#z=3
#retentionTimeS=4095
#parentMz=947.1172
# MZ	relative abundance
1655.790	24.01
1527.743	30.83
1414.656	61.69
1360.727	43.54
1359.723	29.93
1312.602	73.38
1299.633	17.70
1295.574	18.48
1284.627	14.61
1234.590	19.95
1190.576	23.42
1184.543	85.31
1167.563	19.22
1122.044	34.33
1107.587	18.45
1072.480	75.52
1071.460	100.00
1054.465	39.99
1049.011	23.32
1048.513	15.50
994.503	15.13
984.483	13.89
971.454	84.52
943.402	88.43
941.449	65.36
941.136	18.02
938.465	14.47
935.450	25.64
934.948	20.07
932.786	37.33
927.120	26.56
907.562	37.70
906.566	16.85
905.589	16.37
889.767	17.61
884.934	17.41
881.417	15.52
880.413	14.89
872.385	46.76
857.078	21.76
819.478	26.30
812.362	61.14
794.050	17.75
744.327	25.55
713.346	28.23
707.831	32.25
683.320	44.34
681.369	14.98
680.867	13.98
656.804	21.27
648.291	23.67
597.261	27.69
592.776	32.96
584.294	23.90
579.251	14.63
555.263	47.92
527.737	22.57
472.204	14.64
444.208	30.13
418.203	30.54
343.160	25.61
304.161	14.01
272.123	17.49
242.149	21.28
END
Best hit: [+43.0058]-EVTSHFQVTLNDIQLQMEQHNER, 0.99
PTMs: carbamylation on the N-terminus
Chemical formula: C119H187N37O42S
Theoretical neutral mass: 2838.3355 Da
Intensity explained: 70%
Protein match: Alpha-taxilin (TXLNA, P40222)
Organism: Homo sapiens
Order not shown by the fragments: T3-S4, T9-N11, E22-R23
Peak identities: 242.15 -> int IQ, 272.12 -> b2, 304.16 -> y2, 343.16 -> int LND, 418.20 -> y3, 444.21 -> int TLND, 472.20 -> y7(2+), 555.26 -> y4, 579.25 -> b5-18, 584.29 -> b10-18(2+), 592.78 -> y9(2+), 597.26 -> b5, 648.29 -> y10-17(2+), 656.80 -> y10(2+), 683.32 -> y5, 707.83 -> b12(2+), 713.35 -> y11(2+), 744.33 -> b6, 812.36 -> y6, 872.39 -> b7, 889.77 -> y22(3+), 934.95 -> y15(2+), 935.45 -> y15(2+) iso1, 941.45 -> prec-17(3+), 943.40 -> y7, 971.45 -> b8, 984.48 -> y16(2+), 1048.51 -> y17(2+), 1049.01 -> y17(2+) iso1, 1071.46 -> y8, 1122.04 -> y18(2+), 1184.54 -> y9, 1190.58 -> y19(2+), 1295.57 -> y10-17, 1299.63 -> b11, 1312.60 -> y10, 1414.66 -> b12, 1527.74 -> b13, 1655.79 -> b14

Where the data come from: The sample was obtained from Homo sapiens. The sample: strain: BT-474; material: cultured breast cancer cells; extract: full proteome, hydrophilic strong anion exchange fractionation; fraction: 16. Peptides were produced with trypsin as the protease. MS/MS fragmentation: HCD.